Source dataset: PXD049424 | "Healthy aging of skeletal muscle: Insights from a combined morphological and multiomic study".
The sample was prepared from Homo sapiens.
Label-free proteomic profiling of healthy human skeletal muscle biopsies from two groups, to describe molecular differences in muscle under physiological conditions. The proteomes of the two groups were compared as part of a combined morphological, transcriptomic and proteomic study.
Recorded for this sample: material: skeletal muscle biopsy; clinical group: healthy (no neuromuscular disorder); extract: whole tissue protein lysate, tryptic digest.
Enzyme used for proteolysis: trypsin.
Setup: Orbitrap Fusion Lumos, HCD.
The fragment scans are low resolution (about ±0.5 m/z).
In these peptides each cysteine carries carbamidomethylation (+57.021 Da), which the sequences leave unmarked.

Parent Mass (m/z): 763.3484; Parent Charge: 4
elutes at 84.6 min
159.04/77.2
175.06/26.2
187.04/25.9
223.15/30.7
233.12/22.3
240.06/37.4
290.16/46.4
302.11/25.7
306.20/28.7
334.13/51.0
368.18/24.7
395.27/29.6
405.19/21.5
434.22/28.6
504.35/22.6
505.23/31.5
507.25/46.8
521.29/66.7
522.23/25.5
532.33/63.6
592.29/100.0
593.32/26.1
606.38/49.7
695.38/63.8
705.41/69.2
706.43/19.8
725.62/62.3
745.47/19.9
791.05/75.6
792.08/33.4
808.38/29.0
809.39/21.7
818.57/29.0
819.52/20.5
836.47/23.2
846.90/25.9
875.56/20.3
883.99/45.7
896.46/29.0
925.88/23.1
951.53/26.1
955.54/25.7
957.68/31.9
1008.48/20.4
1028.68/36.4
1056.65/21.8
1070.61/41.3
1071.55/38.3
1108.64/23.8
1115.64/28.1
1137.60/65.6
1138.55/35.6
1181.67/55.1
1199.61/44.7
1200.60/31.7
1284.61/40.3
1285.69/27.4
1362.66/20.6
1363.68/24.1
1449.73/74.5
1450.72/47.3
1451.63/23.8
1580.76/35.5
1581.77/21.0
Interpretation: LQHQVTEDGEFWMSYEDFIYHFTK
Match confidence: high
Error: +1.7 ppm
Matched intensity: 49%
Cleavages seen: 17 of 23
Source protein: Calpain-3 (CAPN3, P20807)
Location: 387-410
Annotated peaks: 395.27 -> y3; 532.33 -> y4; 695.38 -> y5; 808.38 -> y6; 955.54 -> y7; 1070.61 -> y8; 1199.61 -> y9; 1362.66 -> y10; 1449.73 -> y11; 725.62 -> y11^2+; 1580.76 -> y12; 791.05 -> y12^2+; 883.99 -> y13^2+; 957.68 -> y14^2+; 507.25 -> b4; 606.38 -> b5; 836.47 -> b7; 951.53 -> b8; 1008.48 -> b9; 1137.60 -> b10; 1284.61 -> b11; 159.04 -> immonium W; 1138.55 -> b10 M+1; 1200.60 -> y9 M+1; 1285.69 -> b11 M+1; 1450.72 -> y11 M+1; 1581.77 -> y12 M+1